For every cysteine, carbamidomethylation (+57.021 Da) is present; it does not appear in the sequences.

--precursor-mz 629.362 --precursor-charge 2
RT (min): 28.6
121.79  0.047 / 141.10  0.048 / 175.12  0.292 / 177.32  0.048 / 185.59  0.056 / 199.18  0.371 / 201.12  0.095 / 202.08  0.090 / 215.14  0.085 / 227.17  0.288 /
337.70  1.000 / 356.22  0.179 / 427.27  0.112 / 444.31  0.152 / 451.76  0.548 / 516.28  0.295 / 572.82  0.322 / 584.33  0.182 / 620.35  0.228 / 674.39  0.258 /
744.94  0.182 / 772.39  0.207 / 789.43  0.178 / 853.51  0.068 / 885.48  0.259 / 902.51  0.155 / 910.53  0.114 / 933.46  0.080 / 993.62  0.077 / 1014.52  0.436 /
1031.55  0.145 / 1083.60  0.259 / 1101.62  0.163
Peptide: LLELDTELRR, very strong, 99%
Mods: none | Molecular formula: C54H96N16O18 | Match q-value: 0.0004 | From protein: Serine--tRNA ligase (serS, A0A0D8FR43) | Organism: Ferrimicrobium acidiphilum | Precursor neutral mass: 1256.709 Da | Stretches of unproven order: T6-E7, L8-R9
Assignments: 175.12 [y(1)], 444.31 [y(3)], 674.39 [y(5)], 337.70 [y(5)++], 789.43 [y(6)], 902.51 [y(7)], 451.76 [y(7)++], 1031.55 [y(8)], 516.28 [y(8)++], 572.82 [y(9)++], 227.17 [b(2)], 356.22 [b(3)], 584.33 [b(5)], 1083.60 [b(9)], 427.27 [y(3)-NH3], 772.39 [y(6)-NH3], 885.48 [y(7)-NH3], 1014.52 [y(8)-NH3], 199.18 [a(2)], 620.35 [prec-H2O++]

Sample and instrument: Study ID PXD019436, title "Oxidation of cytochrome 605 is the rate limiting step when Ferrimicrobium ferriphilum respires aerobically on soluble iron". Species sampled: Ferrimicrobium acidiphilum DSM 19497. Sample details: strain: DSM 19497; material: cells. The proteins underwent trypsin digestion. Precursors were fragmented using HCD; instrument: Orbitrap Fusion.